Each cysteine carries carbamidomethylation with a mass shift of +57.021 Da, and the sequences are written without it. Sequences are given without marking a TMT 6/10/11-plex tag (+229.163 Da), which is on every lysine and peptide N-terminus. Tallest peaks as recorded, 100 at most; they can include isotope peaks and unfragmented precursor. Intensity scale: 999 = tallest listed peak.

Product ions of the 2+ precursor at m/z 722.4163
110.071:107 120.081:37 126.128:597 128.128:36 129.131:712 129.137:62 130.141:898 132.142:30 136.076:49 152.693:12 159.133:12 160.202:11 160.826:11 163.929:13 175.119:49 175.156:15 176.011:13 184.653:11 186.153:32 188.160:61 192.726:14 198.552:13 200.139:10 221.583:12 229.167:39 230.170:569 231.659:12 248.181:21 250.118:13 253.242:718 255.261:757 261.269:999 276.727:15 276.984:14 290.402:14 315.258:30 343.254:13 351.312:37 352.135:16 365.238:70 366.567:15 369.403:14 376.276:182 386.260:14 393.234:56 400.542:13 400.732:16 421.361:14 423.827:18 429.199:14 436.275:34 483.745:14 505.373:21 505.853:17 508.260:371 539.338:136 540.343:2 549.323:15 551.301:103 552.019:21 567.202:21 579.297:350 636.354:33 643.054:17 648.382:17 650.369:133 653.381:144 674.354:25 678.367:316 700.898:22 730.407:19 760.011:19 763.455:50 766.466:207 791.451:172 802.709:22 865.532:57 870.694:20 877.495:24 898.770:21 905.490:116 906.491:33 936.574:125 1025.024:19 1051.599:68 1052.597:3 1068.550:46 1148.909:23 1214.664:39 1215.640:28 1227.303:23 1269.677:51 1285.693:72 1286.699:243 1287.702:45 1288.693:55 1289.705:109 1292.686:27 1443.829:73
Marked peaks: reporter ion 130.14, reporter ion 129.13, reporter ion 126.13, tag ion 230.17, b2 508.26, b3 579.30, b4 678.37, y4 766.47, y1 376.28, b5 791.45, y3 653.38, y2 539.34, a4 650.37, y6 936.57, b6 905.49, a3 551.30, precursor 1443.83, a1 365.24, y7 1051.60, reporter ion 129.14, y5 865.53, b1 393.23, a5 763.46, imm. Y 136.08, b7 1068.55, reporter ion 128.13, y3-NH3 636.35, b6 13C 906.49, a6 877.50, y7 13C 1052.60, y2 13C 540.34
First choice: YDAVLNYK - confident
Formula: C62[13C]8H108N12[15N]2O18; Theoretical neutral mass: 1442.8175 Da; Error: +0.4 ppm; Explained intensity: 57%; Backbone bonds with an ion: 7 of 7; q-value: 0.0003; Precursor neutral mass: 1442.818 Da; Order not shown by the fragments: none

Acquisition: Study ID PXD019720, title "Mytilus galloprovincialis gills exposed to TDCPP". Taxonomy: Mytilus galloprovincialis. Recorded for this sample: run type: fraction series; material: gills; mixed conditions: control, solvent control (acetone) and TDCPP 10 µg/L at 7 and 28 days; extract: high pH reversed-phase peptide fraction; fraction: fraction 5. Cleavage enzyme: trypsin. Instrument: LTQ Orbitrap Elite.